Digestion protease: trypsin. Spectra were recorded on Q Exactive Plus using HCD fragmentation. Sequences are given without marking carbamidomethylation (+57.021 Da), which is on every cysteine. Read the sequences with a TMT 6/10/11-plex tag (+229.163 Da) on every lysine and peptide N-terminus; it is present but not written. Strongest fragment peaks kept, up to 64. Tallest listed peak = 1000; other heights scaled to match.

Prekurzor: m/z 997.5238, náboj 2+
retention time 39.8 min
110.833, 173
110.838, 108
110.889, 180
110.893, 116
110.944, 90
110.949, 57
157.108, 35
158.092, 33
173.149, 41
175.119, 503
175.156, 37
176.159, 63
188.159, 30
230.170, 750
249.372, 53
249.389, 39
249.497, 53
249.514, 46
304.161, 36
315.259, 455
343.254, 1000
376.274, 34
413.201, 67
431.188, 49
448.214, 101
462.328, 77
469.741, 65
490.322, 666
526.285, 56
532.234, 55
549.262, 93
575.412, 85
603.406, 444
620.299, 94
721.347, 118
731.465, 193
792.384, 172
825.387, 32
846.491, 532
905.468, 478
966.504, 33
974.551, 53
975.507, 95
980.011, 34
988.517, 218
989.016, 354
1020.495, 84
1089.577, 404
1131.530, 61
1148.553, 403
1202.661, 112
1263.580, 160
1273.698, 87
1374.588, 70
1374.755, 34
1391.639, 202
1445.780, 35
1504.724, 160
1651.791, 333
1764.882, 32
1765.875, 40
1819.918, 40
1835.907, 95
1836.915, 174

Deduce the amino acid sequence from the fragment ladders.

Charge 2+ and m/z 997.5238 put the neutral mass of the precursor at 1993.033 Da.

Here is the y series, read from the C-terminus and starting from water plus a proton (19.018):
y1 175.119: +156.101 = R
y2 304.161: +129.042 = E
y4 448.214: +144.053 = perhaps G + S (order unknown)
y5 549.262: +101.048 = T
y6 620.299: +71.037 = A
y7 721.347: +101.048 = T
y8 792.384: +71.037 = A
y9 905.468: +113.084 = L/I
y10 1020.495: +115.027 = D
y11 1148.553: +128.058 = Q
y12 1263.580: +115.027 = D
y13 1391.639: +128.059 = Q
y14 1504.724: +113.085 = L/I
y15 1651.791: +147.067 = F
Gap from the last y ion to MH+: 342.25 = L/I with the terminal +229.16

b-ion series, N-terminus onward, starting at 1.007 (a proton):
b1 343.254: +342.247 = L/I with the terminal +229.16
b2 490.322: +147.068 = F
b3 603.406: +113.084 = L/I
b4 731.465: +128.059 = Q
b5 846.491: +115.026 = D
b6 974.551: +128.060 = Q
b7 1089.577: +115.026 = D
b8 1202.661: +113.084 = L/I
b9 1273.698: +71.037 = A
b10 1374.755: +101.057 = T
b11 1445.780: +71.025 = A
b ion 1819.918: +374.138 = a stretch that the mass alone does not identify
Delta mass, final b ion to full peptide (MH+ minus water): 156.11 = R

What the steps support is LFLQDQDLATAT<gap 144.053>ER; they leave the rest open. Any L could be I.

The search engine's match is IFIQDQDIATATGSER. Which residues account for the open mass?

144.053: GS, 144.053 by calculation
Total: 1993.032 Da calculated, 1993.033 Da from the precursor.

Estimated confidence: firm, 99%
Marked peaks:
157.108,y1-18
158.092,y1-17
175.119,y1
230.170,cleaved tag
304.161,y2
315.259,a1
343.254,b1
431.188,y4-17
448.214,y4
462.328,a2
490.322,b2
532.234,y5-17
549.262,y5
575.412,a3
603.406,b3
620.299,y6
721.347,y7
731.465,b4
792.384,y8
846.491,b5
905.468,y9
974.551,b6
988.517,precursor-18(2+)
989.016,precursor-17(2+)
1020.495,y10
1089.577,b7
1131.530,y11-17
1148.553,y11
1202.661,b8
1263.580,y12
1273.698,b9
1374.755,b10
1391.639,y13
1445.780,b11
1504.724,y14
1651.791,y15
1819.918,b15